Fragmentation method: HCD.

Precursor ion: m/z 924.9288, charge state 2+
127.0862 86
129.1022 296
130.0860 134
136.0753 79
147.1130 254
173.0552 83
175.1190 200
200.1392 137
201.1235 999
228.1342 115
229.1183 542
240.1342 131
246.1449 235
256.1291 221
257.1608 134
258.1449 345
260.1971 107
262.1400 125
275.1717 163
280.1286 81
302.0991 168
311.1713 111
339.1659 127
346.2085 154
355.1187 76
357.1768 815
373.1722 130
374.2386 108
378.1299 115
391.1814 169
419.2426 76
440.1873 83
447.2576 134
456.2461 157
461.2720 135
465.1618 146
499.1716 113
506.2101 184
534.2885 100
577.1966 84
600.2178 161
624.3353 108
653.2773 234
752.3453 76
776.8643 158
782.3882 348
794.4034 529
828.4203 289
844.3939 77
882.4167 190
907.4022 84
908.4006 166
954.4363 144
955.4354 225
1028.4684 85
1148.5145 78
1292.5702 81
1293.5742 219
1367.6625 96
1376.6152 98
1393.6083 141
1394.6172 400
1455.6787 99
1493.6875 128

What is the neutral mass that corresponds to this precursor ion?
1847.843 Da = 2 × (m/z − 1.00728).

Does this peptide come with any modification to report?
Yes. What should be reported: carbamidomethylation on C10.

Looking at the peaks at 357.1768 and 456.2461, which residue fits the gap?
The gap is 99.0693, which matches valine (V), residue mass 99.0684.

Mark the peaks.
129.10 is y1-H2O, 130.09 is y1-NH3, 136.08 is imm. Y, 147.11 is y1, 200.14 is int QV-CO, 201.12 is a2, 228.13 is int QV, 229.12 is b2, 257.16 is y2-H2O, 258.14 is y2-NH3, 275.17 is y2, 339.17 is b3-H2O, 346.21 is y3, 355.12 is int GHC[Carbamidomethyl], 357.18 is b3, 447.26 is y4, 456.25 is b4, 534.29 is y5, 794.40 is y7, 954.44 is y8, 1148.51 is y10, 1292.57 is y12, 1393.61 is y13

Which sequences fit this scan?
DLQVTGSGHC[Carbamidomethyl]PYSTAQK (confident)

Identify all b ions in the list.
b2, b3 and b4.